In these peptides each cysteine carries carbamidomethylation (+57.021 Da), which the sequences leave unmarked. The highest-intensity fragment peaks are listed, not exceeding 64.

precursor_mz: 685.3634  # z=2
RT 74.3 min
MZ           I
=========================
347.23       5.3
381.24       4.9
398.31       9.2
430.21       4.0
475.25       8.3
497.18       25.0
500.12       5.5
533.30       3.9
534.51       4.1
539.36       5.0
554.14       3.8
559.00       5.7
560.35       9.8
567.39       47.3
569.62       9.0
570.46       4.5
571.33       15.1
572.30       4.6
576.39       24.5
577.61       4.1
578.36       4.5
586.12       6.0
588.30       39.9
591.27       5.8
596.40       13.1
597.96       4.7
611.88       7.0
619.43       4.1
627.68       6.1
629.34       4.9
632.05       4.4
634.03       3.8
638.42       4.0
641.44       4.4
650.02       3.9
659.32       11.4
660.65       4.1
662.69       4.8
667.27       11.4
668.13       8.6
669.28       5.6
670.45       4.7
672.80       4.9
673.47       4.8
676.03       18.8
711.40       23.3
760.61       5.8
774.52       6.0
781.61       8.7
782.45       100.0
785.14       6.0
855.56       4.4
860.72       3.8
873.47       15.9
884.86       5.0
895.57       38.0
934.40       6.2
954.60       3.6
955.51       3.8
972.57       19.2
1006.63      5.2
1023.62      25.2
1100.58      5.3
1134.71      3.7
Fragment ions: [(782.45, "y7"), (567.39, "y10-H2O++"), (588.30, "b5"), (895.57, "y8"), (1023.62, "y9"), (497.18, "y4"), (576.39, "y10++"), (711.40, "y6"), (972.57, "b9"), (873.47, "b8"), (571.33, "b5-NH3"), (596.40, "y5"), (659.32, "b6"), (560.35, "a5"), (398.31, "y3"), (475.25, "b4"), (611.88, "y11++"), (774.52, "b7"), (347.23, "b3"), (1100.58, "b10"), (1006.63, "y9-NH3"), (381.24, "y3-NH3"), (572.30, "b5-NH3 isotope"), (578.36, "y5-H2O"), (641.44, "b6-H2O"), (855.56, "b8-H2O"), (955.51, "b9-NH3"), (1134.71, "y10-NH3"), (954.60, "b9-H2O")]
First choice: FAQQIADVVQDK(+8) [high, 99%]
Modified residues: a heavy SILAC label on K12 | Monoisotopic mass: 1368.7129 Da | Explained intensity: 71% | Bonds covered: 10 of 11 | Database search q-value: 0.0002 | Measured neutral mass: 1368.712 Da

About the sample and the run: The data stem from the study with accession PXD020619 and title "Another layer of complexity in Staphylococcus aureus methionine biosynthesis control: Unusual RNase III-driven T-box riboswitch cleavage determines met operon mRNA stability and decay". Source organism: Staphylococcus aureus subsp. aureus str. Newman. The digest was prepared with trypsin. Fragmentation type: CID. The fragment scans are low resolution (about ±0.5 m/z).